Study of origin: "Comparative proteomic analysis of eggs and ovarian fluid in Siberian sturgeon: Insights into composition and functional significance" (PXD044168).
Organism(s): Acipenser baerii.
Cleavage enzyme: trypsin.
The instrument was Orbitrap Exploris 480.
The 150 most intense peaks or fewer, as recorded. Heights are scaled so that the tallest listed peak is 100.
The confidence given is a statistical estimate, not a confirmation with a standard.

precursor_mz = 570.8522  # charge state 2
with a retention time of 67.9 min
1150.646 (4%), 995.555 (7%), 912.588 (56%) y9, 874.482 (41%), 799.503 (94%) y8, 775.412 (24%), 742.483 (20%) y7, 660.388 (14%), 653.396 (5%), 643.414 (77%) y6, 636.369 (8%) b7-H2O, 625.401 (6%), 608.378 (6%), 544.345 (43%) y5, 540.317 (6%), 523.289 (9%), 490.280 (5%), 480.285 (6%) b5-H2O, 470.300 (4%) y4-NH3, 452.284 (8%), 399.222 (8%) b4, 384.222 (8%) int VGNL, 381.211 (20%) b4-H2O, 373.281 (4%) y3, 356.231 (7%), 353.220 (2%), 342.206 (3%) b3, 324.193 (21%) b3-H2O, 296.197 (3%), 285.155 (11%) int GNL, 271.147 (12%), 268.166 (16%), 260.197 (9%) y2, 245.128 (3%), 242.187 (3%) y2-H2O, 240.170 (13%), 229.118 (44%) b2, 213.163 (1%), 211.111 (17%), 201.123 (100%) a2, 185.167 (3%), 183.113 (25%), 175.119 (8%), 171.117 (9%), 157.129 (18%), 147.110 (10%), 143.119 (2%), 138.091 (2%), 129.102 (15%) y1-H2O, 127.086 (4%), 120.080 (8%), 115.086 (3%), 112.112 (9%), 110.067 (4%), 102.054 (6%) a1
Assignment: EVLGVVGNLLK
Match probability: 0.99
Modified residues: none; Elemental formula: C52H93N13O15; Calculated monoisotopic mass: 1139.6914 Da; Precursor mass error: -1.4 ppm; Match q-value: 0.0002; From protein: Pulmonary surfactant-associated protein B (AOXY_G14742, A0AAD8D8H2); Observed mass: 1139.690 Da